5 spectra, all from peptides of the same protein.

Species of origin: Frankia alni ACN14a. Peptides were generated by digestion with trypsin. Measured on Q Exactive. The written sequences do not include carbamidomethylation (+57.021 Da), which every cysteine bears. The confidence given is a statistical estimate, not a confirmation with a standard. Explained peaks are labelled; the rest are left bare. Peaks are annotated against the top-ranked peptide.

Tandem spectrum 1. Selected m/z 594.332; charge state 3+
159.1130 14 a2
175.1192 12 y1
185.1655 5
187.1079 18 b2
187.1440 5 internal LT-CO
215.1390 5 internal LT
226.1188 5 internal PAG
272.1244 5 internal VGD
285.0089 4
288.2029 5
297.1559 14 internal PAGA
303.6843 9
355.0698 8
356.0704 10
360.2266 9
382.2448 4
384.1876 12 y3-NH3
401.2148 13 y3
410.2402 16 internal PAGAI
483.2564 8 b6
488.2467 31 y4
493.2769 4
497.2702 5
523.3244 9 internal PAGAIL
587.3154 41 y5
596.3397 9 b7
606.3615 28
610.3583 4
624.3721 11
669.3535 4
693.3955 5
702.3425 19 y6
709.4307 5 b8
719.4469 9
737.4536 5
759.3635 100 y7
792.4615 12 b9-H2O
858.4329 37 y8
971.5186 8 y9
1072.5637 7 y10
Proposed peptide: VSPAGAILTLVGDVSPER
ID confidence: 99%
Also possible: none in contention

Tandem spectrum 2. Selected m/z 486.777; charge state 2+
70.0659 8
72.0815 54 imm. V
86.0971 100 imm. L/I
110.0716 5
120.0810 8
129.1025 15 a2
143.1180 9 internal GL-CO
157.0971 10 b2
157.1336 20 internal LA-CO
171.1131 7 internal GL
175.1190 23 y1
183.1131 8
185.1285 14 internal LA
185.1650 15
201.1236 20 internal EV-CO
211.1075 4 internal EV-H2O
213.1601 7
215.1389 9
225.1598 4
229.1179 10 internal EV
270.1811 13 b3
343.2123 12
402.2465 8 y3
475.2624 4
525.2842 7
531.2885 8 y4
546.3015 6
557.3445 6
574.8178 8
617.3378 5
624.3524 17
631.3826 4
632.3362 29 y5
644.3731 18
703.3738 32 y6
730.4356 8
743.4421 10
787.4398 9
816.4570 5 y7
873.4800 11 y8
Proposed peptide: VGLATEVQR
ID confidence: 99%
Also possible: none in contention

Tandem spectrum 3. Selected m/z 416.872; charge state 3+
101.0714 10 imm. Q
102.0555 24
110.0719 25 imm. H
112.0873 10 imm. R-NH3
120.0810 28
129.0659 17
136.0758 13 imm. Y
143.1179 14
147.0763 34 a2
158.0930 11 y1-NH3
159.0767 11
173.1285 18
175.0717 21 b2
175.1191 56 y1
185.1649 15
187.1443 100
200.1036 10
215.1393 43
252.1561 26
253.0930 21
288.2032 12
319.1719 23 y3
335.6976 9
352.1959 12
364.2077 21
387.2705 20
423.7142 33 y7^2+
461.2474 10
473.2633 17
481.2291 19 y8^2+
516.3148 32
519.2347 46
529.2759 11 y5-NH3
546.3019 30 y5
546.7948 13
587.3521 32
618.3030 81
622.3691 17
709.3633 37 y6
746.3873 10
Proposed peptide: SSIDHYQVGSR
ID confidence: 99%
Also possible: none in contention

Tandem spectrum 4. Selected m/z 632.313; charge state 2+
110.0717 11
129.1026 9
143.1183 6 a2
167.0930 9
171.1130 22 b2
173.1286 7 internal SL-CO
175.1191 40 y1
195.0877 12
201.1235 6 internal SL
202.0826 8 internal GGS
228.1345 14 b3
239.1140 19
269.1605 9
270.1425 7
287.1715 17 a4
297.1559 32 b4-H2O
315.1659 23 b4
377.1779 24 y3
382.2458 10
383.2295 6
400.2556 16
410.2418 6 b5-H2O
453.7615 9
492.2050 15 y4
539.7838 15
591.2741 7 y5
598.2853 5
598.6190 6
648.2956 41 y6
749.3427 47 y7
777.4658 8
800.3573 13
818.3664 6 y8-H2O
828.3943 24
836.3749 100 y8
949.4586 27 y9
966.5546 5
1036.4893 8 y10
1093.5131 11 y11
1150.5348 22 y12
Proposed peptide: LGGSLSTGVDSDR
ID confidence: 99%
Also possible: none in contention

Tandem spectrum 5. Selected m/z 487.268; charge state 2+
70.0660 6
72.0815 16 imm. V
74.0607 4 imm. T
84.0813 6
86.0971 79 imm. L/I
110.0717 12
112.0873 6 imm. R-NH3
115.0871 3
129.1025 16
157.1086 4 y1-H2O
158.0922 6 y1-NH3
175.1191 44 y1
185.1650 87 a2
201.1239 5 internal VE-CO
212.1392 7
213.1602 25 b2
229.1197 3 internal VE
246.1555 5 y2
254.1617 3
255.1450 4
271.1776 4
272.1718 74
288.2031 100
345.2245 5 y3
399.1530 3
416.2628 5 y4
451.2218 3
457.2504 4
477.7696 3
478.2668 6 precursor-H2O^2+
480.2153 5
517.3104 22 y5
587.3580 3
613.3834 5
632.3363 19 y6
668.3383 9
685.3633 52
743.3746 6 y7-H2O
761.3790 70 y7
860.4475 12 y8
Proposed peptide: IVEDTAVAR
ID confidence: 99%
Also possible: none in contention

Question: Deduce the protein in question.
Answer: Uncharacterized protein (FRAAL6041, Q0RD09).

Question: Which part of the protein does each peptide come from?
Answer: VGLATEVQR (74-82), LGGSLSTGVDSDR (83-95), IVEDTAVAR (135-143), VSPAGAILTLVGDVSPER (190-207), SSIDHYQVGSR (299-309).

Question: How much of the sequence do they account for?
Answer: They cover 60 of 434 residues (14%).